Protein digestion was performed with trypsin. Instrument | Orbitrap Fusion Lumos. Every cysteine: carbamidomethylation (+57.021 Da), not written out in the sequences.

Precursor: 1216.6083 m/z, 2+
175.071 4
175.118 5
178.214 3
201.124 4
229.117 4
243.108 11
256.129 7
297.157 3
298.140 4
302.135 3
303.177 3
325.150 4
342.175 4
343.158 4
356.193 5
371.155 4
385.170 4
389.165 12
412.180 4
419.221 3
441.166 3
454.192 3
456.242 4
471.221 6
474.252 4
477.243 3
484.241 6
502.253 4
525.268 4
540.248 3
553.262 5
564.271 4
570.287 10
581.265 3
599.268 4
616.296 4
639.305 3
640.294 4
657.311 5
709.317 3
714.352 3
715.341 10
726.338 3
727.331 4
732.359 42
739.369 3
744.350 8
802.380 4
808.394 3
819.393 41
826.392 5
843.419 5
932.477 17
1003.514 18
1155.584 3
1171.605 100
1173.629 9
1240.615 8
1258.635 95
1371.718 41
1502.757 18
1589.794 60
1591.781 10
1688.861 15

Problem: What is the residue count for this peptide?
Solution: It has 24 residues.

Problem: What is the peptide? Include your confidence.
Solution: SSVDLNQVSMLSPAALSPASSSQR
P(correct): 99%
Competing matches: none close

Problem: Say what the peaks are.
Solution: 175.071 (b2); 175.118 (y1); 201.124 (int LS); 229.117 (int DL); 243.108 (int NQ); 256.129 (b3-18); 302.135 (int SVD); 303.177 (y2); 342.175 (int NQV); 343.158 (int DLN); 356.193 (int LNQ); 371.155 (b4-18); 389.165 (b4); 471.221 (int DLNQ); 474.252 (a5); 477.243 (y4); 484.241 (b5-18); 502.253 (b5); 564.271 (y5); 599.268 (b6-17); 616.296 (b6); 714.352 (y7-18); 715.341 (y7-17); 726.338 (b7-18); 727.331 (b7-17); 732.359 (y7); 744.350 (b7); 819.393 (y8); 826.392 (b8-17); 843.419 (b8); 932.477 (y9); 1003.514 (y10); 1171.605 (y12); 1240.615 (y13-18); 1258.635 (y13); 1371.718 (y14); 1502.757 (y15); 1589.794 (y16); 1688.861 (y17)

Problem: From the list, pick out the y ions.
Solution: y1, y2, y4, y5, y7, y8, y9, y10, y12, y13, y14, y15, y16 and y17.